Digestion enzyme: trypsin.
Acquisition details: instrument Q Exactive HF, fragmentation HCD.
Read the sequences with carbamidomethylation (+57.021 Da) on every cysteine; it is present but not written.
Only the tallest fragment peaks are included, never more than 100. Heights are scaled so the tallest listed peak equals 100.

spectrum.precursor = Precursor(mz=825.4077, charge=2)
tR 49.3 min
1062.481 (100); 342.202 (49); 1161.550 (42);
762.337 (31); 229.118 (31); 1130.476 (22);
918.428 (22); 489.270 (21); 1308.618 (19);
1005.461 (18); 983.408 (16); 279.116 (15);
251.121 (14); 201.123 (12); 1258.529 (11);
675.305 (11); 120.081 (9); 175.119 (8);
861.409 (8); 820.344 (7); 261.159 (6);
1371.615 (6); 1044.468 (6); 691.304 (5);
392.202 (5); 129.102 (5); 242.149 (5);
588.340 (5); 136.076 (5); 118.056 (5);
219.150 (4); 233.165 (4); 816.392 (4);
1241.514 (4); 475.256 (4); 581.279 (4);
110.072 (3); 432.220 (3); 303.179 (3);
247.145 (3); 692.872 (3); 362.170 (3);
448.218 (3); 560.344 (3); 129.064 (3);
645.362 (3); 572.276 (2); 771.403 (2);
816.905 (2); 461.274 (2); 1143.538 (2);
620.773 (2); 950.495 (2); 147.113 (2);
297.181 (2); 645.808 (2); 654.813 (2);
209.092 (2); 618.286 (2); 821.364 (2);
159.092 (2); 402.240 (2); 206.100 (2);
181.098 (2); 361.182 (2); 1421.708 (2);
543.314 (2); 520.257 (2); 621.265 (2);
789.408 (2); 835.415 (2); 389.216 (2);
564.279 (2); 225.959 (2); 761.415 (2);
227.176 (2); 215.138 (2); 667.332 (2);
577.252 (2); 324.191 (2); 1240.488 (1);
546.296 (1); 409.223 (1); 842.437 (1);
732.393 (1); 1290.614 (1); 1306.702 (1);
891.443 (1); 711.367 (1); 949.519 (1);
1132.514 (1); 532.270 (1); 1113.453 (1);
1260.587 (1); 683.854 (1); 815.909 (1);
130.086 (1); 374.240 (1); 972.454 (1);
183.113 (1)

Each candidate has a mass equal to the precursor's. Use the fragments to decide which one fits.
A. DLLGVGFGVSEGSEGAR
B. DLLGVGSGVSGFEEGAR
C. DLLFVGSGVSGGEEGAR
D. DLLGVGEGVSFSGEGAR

Candidate C.

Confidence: very high
Assigned peaks:
120.081: immonium F
129.064: internal GA
175.119: y1
201.123: a2
219.150: internal FV-CO
227.176: internal LL
229.118: b2
233.165: internal LF-CO
247.145: internal FV
261.159: internal LF
303.179: y3
324.191: b3-H2O
342.202: b3
432.220: y4
461.274: a4
489.270: b4
560.344: a5
572.276: y13-H2O++
581.279: y13++
588.340: b5
618.286: y6
645.362: b6
645.808: y14-H2O++
654.813: y14++
675.305: y7
732.393: b7
761.415: a8
762.337: y8
771.403: b8-H2O
789.408: b8
816.905: p-NH3++
861.409: y9
918.428: y10
1005.461: y11
1044.468: y12-H2O
1062.481: y12
1143.538: y13-H2O
1161.550: y13
1290.614: y14-H2O
1308.618: y14
1421.708: y15
Probable co-eluting peptide: MFLQFYENESGER, 2+, precursor 825.37. Ions: b2 279.116, y3 361.182, b3 392.202, y4 448.218, b4 520.257, b5 667.332, y6 691.304, y7 820.344, y8 983.408, y9 1130.476, y10 1258.529, y11 1371.615